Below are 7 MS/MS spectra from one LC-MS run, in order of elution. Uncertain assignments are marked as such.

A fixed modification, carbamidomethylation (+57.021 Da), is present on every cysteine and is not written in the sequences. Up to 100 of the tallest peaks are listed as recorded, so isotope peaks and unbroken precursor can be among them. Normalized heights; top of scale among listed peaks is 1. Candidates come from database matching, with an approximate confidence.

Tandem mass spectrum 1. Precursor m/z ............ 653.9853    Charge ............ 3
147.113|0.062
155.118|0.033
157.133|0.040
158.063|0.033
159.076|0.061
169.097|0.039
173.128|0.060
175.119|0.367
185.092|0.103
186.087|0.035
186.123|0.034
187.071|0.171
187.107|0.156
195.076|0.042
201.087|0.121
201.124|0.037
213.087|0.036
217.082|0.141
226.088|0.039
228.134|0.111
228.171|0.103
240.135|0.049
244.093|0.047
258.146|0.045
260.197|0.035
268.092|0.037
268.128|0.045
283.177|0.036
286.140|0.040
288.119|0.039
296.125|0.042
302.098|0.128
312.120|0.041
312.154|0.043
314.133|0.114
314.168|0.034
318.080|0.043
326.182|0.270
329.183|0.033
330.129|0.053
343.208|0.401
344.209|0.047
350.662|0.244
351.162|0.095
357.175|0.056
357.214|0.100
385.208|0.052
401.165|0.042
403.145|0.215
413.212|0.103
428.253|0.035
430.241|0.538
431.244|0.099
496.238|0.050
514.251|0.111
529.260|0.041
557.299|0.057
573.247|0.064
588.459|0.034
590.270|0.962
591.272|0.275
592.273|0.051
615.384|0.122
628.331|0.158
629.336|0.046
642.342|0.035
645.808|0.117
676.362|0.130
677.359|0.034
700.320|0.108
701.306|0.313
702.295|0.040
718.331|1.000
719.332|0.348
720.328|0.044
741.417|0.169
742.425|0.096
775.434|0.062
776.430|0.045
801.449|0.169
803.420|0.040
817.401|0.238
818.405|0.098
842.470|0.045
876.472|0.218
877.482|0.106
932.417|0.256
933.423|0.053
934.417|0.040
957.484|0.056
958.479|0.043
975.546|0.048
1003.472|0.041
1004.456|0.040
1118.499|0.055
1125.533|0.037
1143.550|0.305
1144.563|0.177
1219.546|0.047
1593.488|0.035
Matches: unknown

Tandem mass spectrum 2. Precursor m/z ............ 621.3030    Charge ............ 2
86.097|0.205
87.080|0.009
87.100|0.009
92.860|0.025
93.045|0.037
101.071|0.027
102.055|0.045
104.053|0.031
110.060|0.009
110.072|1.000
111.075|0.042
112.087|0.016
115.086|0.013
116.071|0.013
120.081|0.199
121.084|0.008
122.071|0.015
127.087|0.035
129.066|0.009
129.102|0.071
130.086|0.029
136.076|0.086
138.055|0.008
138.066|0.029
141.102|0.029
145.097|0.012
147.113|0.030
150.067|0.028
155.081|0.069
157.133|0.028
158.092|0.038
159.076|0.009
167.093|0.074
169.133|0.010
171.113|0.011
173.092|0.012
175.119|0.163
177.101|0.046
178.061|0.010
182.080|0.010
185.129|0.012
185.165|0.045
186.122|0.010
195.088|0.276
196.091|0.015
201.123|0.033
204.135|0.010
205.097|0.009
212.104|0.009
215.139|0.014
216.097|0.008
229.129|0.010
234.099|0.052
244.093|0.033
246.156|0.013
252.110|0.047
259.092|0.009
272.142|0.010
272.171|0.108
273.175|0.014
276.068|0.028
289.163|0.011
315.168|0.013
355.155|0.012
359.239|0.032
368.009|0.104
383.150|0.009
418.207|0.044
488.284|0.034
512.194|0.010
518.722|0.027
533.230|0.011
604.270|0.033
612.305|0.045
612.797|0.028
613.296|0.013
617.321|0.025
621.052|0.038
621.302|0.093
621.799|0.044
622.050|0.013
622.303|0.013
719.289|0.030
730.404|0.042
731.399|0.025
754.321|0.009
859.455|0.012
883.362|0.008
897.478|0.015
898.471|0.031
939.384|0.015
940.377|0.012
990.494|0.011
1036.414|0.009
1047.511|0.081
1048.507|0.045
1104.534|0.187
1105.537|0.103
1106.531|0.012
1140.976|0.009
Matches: no reliable match

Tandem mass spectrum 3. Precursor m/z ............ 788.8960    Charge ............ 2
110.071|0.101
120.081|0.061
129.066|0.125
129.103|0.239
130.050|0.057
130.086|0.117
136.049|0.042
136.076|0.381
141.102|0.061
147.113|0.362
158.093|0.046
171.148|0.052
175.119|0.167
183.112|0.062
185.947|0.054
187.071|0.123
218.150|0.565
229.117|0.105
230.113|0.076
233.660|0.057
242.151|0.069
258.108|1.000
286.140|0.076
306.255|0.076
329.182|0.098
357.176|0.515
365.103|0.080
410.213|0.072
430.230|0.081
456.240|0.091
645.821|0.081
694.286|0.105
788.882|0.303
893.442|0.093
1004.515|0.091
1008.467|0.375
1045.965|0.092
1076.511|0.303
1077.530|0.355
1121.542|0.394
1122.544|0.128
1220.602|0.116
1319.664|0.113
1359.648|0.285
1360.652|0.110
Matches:
1. AGEVVIDAAIDAPDAK with a sodium ion in place of a proton (+21.982 Da); the site is not settled (confidence 90%)
Assignments: 147.11 -> y1, 218.15 -> y2, 430.23 -> y4, 893.44 -> y9, 1008.47 -> y10, 1121.54 -> y11, 1220.60 -> y12, 1319.66 -> y13, 129.07 -> b2, 258.11 -> b3, 357.18 -> b4, 456.24 -> b5, 1076.51 -> b11, 1359.65 -> b14, 129.10 -> y1-H2O, 130.09 -> y1-NH3, 230.11 -> a3, 329.18 -> a4, 187.07 -> int(GE), 229.12 -> int(EV), 286.14 -> int(GEV), 1122.54 -> y11 isotope, 1360.65 -> b14 isotope

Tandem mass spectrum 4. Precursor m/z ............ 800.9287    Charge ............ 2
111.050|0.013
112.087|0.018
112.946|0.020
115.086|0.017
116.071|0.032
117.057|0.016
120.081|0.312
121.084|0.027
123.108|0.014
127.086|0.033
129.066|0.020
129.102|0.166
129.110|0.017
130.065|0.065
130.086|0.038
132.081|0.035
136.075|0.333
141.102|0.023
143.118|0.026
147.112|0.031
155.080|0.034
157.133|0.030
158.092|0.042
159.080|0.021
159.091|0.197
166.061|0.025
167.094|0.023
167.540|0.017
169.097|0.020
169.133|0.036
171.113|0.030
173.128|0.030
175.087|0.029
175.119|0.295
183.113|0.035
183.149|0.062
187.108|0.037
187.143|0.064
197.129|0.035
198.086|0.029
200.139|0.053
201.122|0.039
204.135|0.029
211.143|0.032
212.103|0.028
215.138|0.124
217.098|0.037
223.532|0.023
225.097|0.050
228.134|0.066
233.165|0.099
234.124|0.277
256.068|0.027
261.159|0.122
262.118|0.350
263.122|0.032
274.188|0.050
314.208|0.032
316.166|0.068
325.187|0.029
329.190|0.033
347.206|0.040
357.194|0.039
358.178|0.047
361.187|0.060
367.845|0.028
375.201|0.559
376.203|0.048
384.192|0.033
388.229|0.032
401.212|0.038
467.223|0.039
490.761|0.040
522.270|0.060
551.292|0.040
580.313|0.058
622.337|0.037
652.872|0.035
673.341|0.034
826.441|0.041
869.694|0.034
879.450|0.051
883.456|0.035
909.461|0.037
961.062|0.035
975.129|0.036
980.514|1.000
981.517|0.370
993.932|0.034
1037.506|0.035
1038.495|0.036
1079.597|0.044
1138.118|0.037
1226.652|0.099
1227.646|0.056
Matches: unidentified

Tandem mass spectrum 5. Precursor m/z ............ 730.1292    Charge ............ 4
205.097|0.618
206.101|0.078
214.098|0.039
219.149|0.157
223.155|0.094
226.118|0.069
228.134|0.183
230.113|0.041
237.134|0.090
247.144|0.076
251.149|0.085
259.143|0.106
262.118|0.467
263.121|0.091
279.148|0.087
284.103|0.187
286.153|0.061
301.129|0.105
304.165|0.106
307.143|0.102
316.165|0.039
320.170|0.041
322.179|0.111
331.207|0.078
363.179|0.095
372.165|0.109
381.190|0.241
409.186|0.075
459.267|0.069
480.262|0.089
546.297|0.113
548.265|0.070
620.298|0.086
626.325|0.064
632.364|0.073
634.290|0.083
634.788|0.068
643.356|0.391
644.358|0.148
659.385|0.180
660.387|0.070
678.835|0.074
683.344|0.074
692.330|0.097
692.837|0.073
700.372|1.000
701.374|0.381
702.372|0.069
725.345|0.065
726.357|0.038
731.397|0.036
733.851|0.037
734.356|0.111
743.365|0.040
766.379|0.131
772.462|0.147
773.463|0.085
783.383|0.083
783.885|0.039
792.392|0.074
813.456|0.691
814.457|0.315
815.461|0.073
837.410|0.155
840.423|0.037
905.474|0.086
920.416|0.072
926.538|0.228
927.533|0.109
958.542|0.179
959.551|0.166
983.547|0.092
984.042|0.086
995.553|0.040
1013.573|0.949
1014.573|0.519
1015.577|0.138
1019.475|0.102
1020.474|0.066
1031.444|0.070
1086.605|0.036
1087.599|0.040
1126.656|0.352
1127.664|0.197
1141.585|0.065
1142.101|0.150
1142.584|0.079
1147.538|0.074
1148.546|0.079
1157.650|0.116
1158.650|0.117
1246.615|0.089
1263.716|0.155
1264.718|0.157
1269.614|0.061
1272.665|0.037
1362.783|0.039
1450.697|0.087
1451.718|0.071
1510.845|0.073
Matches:
1. GFGFVQSNDGGKDVFVHISILGPSGVNR[Methyl] (confidence 85%)
2. another sequence or form (confidence 15%)
Modified residues: methylation on R28
Monoisotopic mass: 2916.4882 Da
Backbone bonds with an ion: 14 of 27
Assignments: 459.27 -> y4, 546.30 -> y5, 643.36 -> y6, 322.18 -> y6^2+, 700.37 -> y7, 813.46 -> y8, 926.54 -> y9, 1013.57 -> y10, 1126.66 -> y11, 1263.72 -> y12, 632.36 -> y12^2+, 1362.78 -> y13, 983.55 -> y19^2+, 205.10 -> b2, 262.12 -> b3, 409.19 -> b4, 286.15 -> y2-NH3, 626.33 -> y6-NH3, 683.34 -> y7-NH3, 995.55 -> y10-H2O, 381.19 -> a4, 219.15 -> int(FV-CO), 223.16 -> int(HI-CO), 228.13 -> int(VQ), 237.13 -> int(VH), 247.14 -> int(FV), 251.15 -> int(HI), 304.17 -> int(GFV), 206.10 -> b2 isotope, 263.12 -> b3 isotope, 644.36 -> y6 isotope, 701.37 -> y7 isotope, 702.37 -> y7 2nd isotope, 814.46 -> y8 isotope, 815.46 -> y8 2nd isotope, 984.04 -> y19^2+ isotope, 1014.57 -> y10 isotope, 1015.58 -> y10 2nd isotope, 1127.66 -> y11 isotope, 1264.72 -> y12 isotope

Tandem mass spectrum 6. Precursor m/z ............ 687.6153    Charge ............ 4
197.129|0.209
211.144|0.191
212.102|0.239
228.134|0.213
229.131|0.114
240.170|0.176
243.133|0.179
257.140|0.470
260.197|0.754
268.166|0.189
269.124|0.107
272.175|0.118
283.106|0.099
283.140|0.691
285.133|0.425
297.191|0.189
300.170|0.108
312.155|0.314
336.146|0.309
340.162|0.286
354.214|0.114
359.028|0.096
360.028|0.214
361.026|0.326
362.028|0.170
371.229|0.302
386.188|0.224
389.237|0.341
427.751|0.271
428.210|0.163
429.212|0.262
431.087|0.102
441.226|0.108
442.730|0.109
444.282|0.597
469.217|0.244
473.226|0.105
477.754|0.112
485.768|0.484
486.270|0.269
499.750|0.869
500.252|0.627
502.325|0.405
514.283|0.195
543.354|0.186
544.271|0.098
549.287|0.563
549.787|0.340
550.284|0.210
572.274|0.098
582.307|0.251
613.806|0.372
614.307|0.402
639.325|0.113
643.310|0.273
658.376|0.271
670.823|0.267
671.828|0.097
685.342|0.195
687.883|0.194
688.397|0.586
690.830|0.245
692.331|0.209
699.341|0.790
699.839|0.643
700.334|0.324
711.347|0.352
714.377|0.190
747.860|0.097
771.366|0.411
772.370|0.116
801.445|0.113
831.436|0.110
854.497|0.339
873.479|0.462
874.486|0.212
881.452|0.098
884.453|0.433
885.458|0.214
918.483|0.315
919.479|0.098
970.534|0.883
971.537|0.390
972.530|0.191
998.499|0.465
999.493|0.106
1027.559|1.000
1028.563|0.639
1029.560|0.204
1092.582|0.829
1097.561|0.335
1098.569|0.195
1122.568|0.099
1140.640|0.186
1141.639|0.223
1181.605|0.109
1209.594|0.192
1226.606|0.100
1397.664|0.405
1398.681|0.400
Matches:
1. [Delta:H(2)C(2)]-WHVHAQVNVEGGGPIIGPGQWIEIK (confidence 55%)
2. another sequence or form (confidence 45%)
Assignments: 260.20 -> y2, 389.24 -> y3, 502.33 -> y4, 873.48 -> y7, 970.53 -> y8, 485.77 -> y8^2+, 1027.56 -> y9, 514.28 -> y9^2+, 1140.64 -> y10, 884.45 -> b7, 442.73 -> b7^2+, 998.50 -> b8, 499.75 -> b8^2+, 1097.56 -> b9, 549.29 -> b9^2+, 1226.61 -> b10, 613.81 -> b10^2+, 670.82 -> b12^2+, 1397.66 -> b13, 699.34 -> b13^2+, 747.86 -> b14^2+, 371.23 -> y3-H2O, 639.33 -> b5-H2O, 1209.59 -> b10-NH3, 690.83 -> b13-NH3^2+, 211.14 -> int(PI), 212.10 -> int(GGP), 228.13 -> int(QV), 243.13 -> int(IE), 268.17 -> int(GPI), 269.12 -> int(GGGP), 272.18 -> int(WI-CO), 283.14 -> int(PGQ), 300.17 -> int(WI), 340.16 -> int(GPGQ), 429.21 -> int(WIE), 469.22 -> int(PGQW), 582.31 -> int(PGQWI), 711.35 -> int(PGQWIE), 486.27 -> y8^2+ isotope, 500.25 -> b8^2+ isotope, 549.79 -> b9^2+ isotope, 550.28 -> b9^2+ 2nd isotope, 614.31 -> b10^2+ isotope, 699.84 -> b13^2+ isotope, 700.33 -> b13^2+ 2nd isotope, 874.49 -> y7 isotope, 885.46 -> b7 isotope, 971.54 -> y8 isotope, 1028.56 -> y9 isotope, 1029.56 -> y9 2nd isotope, 1098.57 -> b9 isotope, 1141.64 -> y10 isotope

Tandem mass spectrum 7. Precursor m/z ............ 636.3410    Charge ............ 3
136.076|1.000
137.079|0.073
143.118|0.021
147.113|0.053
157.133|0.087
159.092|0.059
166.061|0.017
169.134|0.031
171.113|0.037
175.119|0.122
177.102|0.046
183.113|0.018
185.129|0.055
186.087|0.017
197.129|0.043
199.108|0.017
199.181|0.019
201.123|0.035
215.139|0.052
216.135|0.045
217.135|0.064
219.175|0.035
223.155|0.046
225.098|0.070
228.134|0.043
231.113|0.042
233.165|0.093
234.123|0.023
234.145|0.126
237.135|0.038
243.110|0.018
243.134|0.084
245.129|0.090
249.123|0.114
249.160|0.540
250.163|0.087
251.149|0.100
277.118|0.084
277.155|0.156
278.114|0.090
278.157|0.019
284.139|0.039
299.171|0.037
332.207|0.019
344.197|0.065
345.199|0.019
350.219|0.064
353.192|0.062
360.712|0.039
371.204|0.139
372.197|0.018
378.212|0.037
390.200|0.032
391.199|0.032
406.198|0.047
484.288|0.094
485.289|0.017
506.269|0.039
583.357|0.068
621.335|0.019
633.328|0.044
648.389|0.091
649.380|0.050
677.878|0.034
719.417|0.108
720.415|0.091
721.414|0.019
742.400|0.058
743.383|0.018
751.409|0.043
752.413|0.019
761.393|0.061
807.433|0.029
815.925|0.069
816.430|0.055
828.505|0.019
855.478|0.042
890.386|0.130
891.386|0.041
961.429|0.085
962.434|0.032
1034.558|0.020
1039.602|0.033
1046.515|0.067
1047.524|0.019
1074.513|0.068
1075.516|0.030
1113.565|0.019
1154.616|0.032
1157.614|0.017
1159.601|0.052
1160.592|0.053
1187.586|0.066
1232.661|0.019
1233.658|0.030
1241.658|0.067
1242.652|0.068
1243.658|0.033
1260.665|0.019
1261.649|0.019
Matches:
1. YLEFISDAIIHVLHSK with a sodium ion in place of a proton (+21.982 Da) (unlocalised) (confidence 90%)
Assignments: 147.11 -> y1, 234.15 -> y2, 371.20 -> y3, 484.29 -> y4, 583.36 -> y5, 360.71 -> y6^2+, 1241.66 -> y11, 621.34 -> y11^2+, 677.88 -> y12^2+, 751.41 -> y13^2+, 815.93 -> y14^2+, 277.16 -> b2, 406.20 -> b3, 890.39 -> b7, 961.43 -> b8, 1074.51 -> b9, 1187.59 -> b10, 216.14 -> y2-H2O, 353.19 -> y3-H2O, 177.10 -> y3-H2O^2+, 742.40 -> y13-H2O^2+, 249.16 -> a2, 1046.52 -> a9, 1159.60 -> a10, 157.13 -> int(AI-CO), 183.11 -> int(IS-H2O), 185.13 -> int(AI), 201.12 -> int(IS), 215.14 -> int(LE-CO), 223.16 -> int(IH-CO), 225.10 -> int(HS), 237.14 -> int(HV), 243.13 -> int(LE), 249.12 -> int(EF-CO), 251.15 -> int(IH), 277.12 -> int(EF), 350.22 -> int(IHV), 390.20 -> int(LEF), 136.08 -> imm Y, 137.08 -> imm Y isotope, 250.16 -> a2 isotope, 278.16 -> b2 isotope, 485.29 -> y4 isotope, 816.43 -> y14^2+ isotope, 891.39 -> b7 isotope, 962.43 -> b8 isotope, 1047.52 -> a9 isotope, 1075.52 -> b9 isotope, 1242.65 -> y11 isotope, 1243.66 -> y11 2nd isotope

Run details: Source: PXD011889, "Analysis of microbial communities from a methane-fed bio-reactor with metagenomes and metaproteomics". Urea lysis with sonication, reduction/alkylation, two-step trypsin digestion, high-pH reverse-phase fractionation pooled into four fractions; nanoLC (EASY-nLC 1000) C18 gradient, NSI, Q Exactive Plus data-dependent MS/MS (top 20). Recorded for this sample: organism: bioreactor microbial community (Methylocystis, Pseudoxanthomonas, Meiothermus); treatment: methane with selenate as electron acceptor. Enzyme: trypsin. Instrument: Q Exactive Plus; fragmentation: HCD.